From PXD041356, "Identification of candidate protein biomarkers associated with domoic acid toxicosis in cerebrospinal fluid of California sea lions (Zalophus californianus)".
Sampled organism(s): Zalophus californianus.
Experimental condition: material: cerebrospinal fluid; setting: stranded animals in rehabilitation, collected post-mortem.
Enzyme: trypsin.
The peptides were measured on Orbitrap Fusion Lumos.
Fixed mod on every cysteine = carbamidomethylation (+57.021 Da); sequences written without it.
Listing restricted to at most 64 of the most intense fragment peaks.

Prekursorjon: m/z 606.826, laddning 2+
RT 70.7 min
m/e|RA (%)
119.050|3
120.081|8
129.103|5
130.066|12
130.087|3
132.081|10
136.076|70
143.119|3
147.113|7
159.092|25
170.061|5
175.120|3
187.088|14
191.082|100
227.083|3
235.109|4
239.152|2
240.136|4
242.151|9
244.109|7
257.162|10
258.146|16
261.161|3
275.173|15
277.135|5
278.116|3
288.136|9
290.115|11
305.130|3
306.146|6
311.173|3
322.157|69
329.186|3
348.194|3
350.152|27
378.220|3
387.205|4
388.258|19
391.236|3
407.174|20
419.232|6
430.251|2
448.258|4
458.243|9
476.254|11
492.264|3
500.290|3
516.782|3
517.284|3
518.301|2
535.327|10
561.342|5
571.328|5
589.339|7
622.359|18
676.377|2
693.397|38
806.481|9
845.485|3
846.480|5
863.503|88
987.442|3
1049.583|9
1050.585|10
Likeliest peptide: YWGIASFLQK
P(correct): 0.99
Runners-up: nothing close
Modified residues: none
Elemental formula: C60H85N13O14
Cleavages seen: 9 of 9
Order not shown by the fragments: none
Peak annotations: {"147.113": "y1", "275.173": "y2", "388.258": "y3", "535.327": "y4", "622.359": "y5", "693.397": "y6", "806.481": "y7", "863.503": "y8", "1049.583": "y9", "350.152": "b2", "407.174": "b3", "129.103": "y1-H2O", "130.087": "y1-NH3", "257.162": "y2-H2O", "258.146": "y2-NH3", "518.301": "y4-NH3", "676.377": "y6-NH3", "845.485": "y8-H2O", "846.480": "y8-NH3", "516.782": "y9-NH3^2", "322.157": "a2", "235.109": "internal SF", "242.151": "internal LQ", "244.109": "internal WG", "261.161": "internal FL", "288.136": "internal ASF-H2O", "306.146": "internal ASF", "329.186": "internal GIAS", "348.194": "internal SFL", "419.232": "internal IASF", "476.254": "internal SFLQ", "120.081": "imm. F", "136.076": "imm. Y", "159.092": "imm. W", "517.284": "y9-NH3^2 13C", "1050.585": "y9 13C"}